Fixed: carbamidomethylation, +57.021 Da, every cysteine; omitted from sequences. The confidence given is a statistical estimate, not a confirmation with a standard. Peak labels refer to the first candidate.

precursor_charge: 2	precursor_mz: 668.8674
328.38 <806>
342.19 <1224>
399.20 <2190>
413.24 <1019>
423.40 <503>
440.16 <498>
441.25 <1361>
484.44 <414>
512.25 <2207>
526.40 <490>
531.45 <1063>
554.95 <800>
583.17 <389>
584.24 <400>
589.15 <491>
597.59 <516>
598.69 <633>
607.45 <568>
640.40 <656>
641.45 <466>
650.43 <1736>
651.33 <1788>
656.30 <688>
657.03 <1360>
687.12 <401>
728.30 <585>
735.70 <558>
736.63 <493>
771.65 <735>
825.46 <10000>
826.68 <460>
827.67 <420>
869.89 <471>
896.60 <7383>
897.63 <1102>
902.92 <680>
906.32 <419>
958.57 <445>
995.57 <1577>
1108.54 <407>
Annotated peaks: 526.40 -> y4, 728.30 -> y6 +TT, 825.46 -> y7 +P, 896.60 -> y8 +A, 995.57 -> y9 +V, 1108.54 -> y10 +L, 554.95 -> y10²⁺, 342.19 -> b3 +IDL, 441.25 -> b4 +V, 512.25 -> b5 +A, 958.57 -> b9, 423.40 -> b4-H2O, 484.44 -> a5, 413.24 -> a4 or y7²⁺, 897.63 -> y8 13C
Peptide call: IDLVAPTTFFGR (99%)
Precursor mass error: +1.2 ppm; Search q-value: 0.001; Observed mass: 1335.720 Da

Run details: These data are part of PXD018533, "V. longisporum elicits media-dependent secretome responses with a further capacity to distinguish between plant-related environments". The biological source of the sample is Verticillium longisporum. Conditions of this sample: strain: Vl43; material: culture supernatant (exoproteome); medium: simulated xylem medium; time: 4 days in test medium after 4 days pre-culture. The enzyme used for digestion was trypsin. MS2 spectra: CID, acquired on LTQ Orbitrap Velos. Expect fragment mass errors of up to 0.5 m/z.